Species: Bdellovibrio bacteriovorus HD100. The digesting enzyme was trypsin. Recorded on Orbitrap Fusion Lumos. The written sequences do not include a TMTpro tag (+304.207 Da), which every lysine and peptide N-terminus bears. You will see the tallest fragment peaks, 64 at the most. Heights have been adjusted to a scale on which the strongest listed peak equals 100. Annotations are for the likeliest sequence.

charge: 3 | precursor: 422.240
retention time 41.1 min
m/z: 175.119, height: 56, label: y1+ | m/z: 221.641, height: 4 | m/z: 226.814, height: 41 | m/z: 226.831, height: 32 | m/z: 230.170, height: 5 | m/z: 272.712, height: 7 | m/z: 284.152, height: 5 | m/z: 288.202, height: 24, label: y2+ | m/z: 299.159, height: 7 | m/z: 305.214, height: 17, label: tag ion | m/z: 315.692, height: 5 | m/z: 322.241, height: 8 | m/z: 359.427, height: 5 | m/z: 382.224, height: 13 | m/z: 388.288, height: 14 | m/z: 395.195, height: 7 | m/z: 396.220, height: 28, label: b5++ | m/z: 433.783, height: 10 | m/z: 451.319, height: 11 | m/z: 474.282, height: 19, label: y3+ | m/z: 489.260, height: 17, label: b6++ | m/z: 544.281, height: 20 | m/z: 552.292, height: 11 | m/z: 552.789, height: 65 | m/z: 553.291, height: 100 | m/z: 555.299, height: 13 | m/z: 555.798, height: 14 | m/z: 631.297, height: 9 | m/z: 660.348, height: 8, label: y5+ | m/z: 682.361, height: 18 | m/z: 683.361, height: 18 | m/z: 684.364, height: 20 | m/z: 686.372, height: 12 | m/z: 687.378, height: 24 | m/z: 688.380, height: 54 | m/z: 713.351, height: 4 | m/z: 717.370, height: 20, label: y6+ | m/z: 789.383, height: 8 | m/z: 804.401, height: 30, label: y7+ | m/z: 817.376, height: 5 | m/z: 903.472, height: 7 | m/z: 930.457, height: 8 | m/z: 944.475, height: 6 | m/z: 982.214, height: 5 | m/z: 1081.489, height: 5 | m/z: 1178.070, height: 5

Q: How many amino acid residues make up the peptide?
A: Residues: 8.

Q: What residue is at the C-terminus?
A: Arginine, R.

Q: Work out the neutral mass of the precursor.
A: Multiplying (m/z − 1.00728) by 3 gives a neutral mass of 1263.698 Da.

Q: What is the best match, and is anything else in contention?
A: RSGGEWLR (confident)

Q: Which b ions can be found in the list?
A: b5 and b6.

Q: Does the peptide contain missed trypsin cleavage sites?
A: missed=1; after R1.

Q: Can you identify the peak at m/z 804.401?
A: The ion at m/z 804.401 is y7+, corresponding to the last 7 residues (SGGEWLR), charge 1+.

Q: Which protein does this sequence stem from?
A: Bdellovibrio beta-sandwich domain-containing protein (Bd2715, Q6MJQ4), residues 159 to 166.